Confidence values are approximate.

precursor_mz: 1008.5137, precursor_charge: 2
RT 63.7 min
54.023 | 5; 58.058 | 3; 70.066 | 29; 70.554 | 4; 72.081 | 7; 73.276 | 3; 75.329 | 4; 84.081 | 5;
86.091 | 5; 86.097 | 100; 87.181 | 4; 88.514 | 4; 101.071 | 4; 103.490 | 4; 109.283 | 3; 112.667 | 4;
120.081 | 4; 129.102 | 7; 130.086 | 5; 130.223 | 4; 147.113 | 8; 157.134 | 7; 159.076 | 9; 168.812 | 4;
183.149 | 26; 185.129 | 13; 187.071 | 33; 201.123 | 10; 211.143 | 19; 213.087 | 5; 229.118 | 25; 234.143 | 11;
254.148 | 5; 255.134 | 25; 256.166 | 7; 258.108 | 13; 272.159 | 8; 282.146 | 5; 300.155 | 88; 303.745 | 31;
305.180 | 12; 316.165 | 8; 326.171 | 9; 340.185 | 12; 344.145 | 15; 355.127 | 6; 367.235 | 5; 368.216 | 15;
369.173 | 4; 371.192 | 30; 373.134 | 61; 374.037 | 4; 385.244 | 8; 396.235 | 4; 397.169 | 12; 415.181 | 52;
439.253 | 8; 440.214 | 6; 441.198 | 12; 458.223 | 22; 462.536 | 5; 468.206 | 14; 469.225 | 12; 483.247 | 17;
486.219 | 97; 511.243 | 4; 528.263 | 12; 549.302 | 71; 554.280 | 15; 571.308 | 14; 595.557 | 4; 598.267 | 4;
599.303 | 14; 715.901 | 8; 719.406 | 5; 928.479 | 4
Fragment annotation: y1 (147.113), y2 (234.143), y3 (305.180), y5 (549.302), y7 (719.406), b2 (187.071), b3 (300.155), b4 (415.181), b5 (486.219), b6 (599.303), y1-H2O (129.102), y1-NH3 (130.086), b3-H2O (282.146), b4-H2O (397.169), b5-H2O (468.206), a2 (159.076), a3 (272.159), a5 (458.223), a6 (571.308), AL-CO internal (157.134), LP-CO internal (183.149), AL internal (185.129), DI-CO internal (201.123), LP internal (211.143), DI internal (229.118), PFA internal (316.165), PIE internal (340.185), DID internal (344.145), PIEE internal (469.225), PIEEE internal (598.267), imm. P (70.066), imm. K-NH3 (84.081), imm. L/I (86.097), imm. F (120.081)
Interpretation: ADIDALPIEEETGLPFASK (near certain)
Formula: C90H142N20O32 | Calculated monoisotopic mass: 2015.0099 Da | Bond coverage: 10 of 18 | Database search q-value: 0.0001 | Source protein: N-acetyldiaminopimelate deacetylase (R53137_KAKDMLNK_00164, A0ABM9MMJ2) | Protein's organism: Fructobacillus tropaeoli | Observed mass: 2015.013 Da

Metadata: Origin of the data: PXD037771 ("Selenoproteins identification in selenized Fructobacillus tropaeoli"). In terms of species, the sample is from Fructobacillus tropaeoli. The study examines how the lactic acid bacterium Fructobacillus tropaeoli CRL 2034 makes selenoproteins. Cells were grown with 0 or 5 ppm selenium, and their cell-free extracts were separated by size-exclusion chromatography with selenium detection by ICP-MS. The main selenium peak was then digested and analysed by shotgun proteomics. Proteolytic enzyme: trypsin. Fragmentation: HCD; instrument: Q Exactive HF.